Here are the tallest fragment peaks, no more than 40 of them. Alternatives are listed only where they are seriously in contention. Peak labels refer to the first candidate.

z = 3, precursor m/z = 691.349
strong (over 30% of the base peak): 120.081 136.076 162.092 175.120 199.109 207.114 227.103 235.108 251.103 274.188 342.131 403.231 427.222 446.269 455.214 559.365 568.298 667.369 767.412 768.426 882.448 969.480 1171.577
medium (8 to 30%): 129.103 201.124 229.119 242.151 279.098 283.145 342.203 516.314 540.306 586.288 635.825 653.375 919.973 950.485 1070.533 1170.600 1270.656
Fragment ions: {"120.081": "imm. F", "175.120": "y1", "199.109": "PE-CO internal", "201.124": "VT internal", "207.114": "a2", "227.103": "PE internal", "229.119": "DI internal", "235.108": "b2", "274.188": "y2", "342.131": "PED internal", "342.203": "DII internal", "403.231": "y3", "455.214": "PEDI internal", "516.314": "y4", "568.298": "PEDII internal", "586.288": "y10 2+", "635.825": "y11 2+", "653.375": "y5", "667.369": "PEDIIV internal", "767.412": "y6", "882.448": "y7", "969.480": "y8", "1070.533": "y9", "1171.577": "y10", "1270.656": "y11"}
Call: FSPEDIIVTTSN(deam)NHIEVR
Reliability: 90%
Also possible: FSPEDIIVTTSNN(deam)HIEVR 5%
PTMs: deamidation on N12
Molecular formula: C90H142N24O32
Cleavages seen: 12 of 17

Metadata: The sample under study is from Homo sapiens. The fragmentation method was HCD.